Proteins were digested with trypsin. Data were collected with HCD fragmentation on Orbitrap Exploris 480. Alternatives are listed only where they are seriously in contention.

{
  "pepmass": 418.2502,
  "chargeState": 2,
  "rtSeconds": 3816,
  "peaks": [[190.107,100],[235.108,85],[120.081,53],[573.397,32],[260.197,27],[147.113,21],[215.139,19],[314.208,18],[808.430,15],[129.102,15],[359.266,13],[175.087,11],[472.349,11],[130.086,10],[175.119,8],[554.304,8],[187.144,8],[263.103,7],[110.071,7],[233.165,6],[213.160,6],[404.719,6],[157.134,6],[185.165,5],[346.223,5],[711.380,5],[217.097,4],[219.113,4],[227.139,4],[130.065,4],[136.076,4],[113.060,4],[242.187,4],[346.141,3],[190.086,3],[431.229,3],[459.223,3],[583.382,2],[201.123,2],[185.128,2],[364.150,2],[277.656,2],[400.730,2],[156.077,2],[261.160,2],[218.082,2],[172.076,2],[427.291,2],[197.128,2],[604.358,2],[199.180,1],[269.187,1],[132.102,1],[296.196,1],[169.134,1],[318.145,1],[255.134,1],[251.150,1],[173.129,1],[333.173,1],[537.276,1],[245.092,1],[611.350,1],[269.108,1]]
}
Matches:
  DFTLVLK (prob. 0.98)
Share of listed intensity explained: 59%; Measured neutral mass: 834.486 Da
Peak identities: Imm-F at 120.081, y1-H2O at 129.102, y1-NH3 at 130.086, y1 at 147.113, internal LV-CO at 185.165, internal TL-CO at 187.144, internal TL-H2O at 197.128, internal LV at 213.160, internal TL at 215.139, a2 at 235.108, y2-H2O at 242.187, b2-H2O at 245.092, y2 at 260.197, b2 at 263.103, internal TLV-H2O at 296.196, internal TLV at 314.208, b3-H2O at 346.141, y3 at 359.266, b3 at 364.150, internal TLVL at 427.291, b4-H2O at 459.223, y4 at 472.349, y5 at 573.397